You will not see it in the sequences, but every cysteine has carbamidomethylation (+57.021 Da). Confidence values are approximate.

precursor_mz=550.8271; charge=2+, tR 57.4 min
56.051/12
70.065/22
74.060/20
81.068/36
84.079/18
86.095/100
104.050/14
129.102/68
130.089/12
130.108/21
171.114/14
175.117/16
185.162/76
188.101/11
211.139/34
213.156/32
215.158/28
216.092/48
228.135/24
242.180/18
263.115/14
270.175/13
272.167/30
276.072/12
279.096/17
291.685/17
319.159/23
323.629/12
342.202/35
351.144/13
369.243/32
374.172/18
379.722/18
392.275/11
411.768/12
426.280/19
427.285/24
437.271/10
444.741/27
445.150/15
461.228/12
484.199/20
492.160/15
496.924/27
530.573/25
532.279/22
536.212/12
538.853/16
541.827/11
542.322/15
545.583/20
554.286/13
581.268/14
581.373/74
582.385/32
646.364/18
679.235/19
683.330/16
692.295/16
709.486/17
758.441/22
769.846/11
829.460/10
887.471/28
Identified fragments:
175.117  y1 +R
272.167  y2 +P
581.373  y5 +PLV
279.096  b2 +(+27.99)-YS
374.172  b3-H2O
541.827  p-H2O^2
542.322  p-NH3^2
70.065  imm(P)
86.095  imm(L/I)
Best candidate: (+27.99)-YSLKPLVPR 0.20 / YS(+27.99)LKPLVPR 0.10
Observed mass: 1099.640 Da

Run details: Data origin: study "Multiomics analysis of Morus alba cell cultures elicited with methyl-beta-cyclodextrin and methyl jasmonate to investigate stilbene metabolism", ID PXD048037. The material is from Morus alba. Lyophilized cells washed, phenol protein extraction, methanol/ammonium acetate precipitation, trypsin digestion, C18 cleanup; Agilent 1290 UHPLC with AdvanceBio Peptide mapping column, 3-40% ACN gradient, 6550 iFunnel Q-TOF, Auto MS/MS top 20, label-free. Experimental condition: material: suspension culture cells; extract: total protein, phenol extraction, tryptic digest; treatment: control (unelicited); time: 72 h. Digestion protease: trypsin. Note that the data were acquired on 6550 iFunnel Q-TOF LC/MS with CID fragmentation.